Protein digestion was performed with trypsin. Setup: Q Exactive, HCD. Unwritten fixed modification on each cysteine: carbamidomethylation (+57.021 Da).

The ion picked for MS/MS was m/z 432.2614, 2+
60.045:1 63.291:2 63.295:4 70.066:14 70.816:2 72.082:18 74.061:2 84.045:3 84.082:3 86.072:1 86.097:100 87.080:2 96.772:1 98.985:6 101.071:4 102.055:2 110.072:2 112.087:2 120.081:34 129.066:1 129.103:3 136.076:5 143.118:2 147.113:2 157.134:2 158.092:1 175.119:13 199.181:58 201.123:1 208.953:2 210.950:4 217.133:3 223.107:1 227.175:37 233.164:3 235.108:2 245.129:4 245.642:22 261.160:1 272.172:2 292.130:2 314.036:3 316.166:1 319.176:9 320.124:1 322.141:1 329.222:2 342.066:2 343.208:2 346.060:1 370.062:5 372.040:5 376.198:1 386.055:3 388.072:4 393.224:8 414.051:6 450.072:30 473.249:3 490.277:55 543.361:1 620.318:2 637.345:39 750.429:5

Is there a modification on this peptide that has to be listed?
No reportable modification.

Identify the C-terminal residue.
R, arginine.

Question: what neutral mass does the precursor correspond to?
That works out to 862.508 Da: (m/z − 1.00728) × 2.

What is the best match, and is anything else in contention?
LIFPFAR [98%]

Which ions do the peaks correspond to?
imm P 70.066 | imm L/I 86.097 | imm R-17 112.087 | imm F 120.081 | y_1-17 158.092 | y_1 175.119 | a_2 199.181 | FP-28 internal 217.133 | b_2 227.175 | IF-28 internal 233.164 | FP internal 245.129 | y_4^2+ 245.642 | IF internal 261.160 | PFA internal 316.166 | y_5^2+ 319.176 | y_3-17 376.198 | y_3 393.224 | y_4-17 473.249 | y_4 490.277 | y_5-17 620.318 | y_5 637.345 | y_6 750.429